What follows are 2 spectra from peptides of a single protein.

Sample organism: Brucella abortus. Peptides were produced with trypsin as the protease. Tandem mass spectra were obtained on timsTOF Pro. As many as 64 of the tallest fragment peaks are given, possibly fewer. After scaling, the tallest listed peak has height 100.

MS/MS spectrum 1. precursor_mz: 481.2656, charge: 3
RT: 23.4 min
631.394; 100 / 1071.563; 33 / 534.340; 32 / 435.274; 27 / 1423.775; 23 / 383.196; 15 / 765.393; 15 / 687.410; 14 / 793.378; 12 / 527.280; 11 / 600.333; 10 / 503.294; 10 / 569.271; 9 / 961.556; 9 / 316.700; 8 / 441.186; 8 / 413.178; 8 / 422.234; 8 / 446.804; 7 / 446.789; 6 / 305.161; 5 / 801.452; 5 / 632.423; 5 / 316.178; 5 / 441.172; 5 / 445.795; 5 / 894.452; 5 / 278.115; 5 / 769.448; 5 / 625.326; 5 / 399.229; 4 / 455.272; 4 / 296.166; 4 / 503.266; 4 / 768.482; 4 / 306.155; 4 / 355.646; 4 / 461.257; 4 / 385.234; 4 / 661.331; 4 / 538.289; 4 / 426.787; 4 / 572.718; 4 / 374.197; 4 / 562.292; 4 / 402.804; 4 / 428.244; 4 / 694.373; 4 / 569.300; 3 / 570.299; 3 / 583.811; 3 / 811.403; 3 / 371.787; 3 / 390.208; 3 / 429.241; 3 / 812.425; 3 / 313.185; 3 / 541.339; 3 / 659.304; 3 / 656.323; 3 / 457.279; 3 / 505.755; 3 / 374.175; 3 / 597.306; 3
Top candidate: ELKTDSHPVLFR
Assignment confidence: very high, 99%
Matched peaks: y2-NH3 (305.161); y7++ (428.244); y3 (435.274); int(TDSH) (441.172); int(PVLF) (457.279); y9-H2O++ (527.280); y4 (534.340); b5-H2O (569.300); y10++ (600.333); b11-H2O++ (625.326); y5 (631.394); b6-H2O (656.323); b7-H2O (793.378); b7 (811.403); y9 (1071.563)

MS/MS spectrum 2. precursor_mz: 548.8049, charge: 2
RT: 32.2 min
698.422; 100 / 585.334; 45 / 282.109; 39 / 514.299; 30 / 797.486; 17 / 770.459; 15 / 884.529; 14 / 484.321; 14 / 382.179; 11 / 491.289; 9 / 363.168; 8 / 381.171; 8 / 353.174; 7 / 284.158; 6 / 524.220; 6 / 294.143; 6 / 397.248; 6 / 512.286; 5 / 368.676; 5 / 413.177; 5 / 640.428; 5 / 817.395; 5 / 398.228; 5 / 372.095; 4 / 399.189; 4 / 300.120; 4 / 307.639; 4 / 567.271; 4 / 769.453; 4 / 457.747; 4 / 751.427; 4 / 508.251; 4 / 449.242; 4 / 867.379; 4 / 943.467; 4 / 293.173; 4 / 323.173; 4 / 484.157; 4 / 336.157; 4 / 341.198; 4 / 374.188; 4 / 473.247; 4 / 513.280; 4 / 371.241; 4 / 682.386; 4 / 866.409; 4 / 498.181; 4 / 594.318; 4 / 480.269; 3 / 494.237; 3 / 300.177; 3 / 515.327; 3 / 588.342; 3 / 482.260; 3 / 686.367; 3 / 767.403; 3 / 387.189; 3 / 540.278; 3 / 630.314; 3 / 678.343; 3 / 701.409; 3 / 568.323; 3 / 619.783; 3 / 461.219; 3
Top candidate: DPSVLAPEIR
Assignment confidence: very high, 99%
Matched peaks: b3-H2O (282.109); y5++ (293.173); b3 (300.120); y6-NH3++ (341.198); b4-H2O (381.171); int(PSVL) (397.248); b4 (399.189); y9++ (491.289); y4 (514.299); y5 (585.334); y6 (698.422); y7 (797.486); y8 (884.529)

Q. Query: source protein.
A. PtrB, protease (ptrB, Q57EG6).

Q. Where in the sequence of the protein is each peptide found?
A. DPSVLAPEIR (45-54), ELKTDSHPVLFR (652-663).

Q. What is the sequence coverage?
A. Of 702 residues, they cover 22 (3%).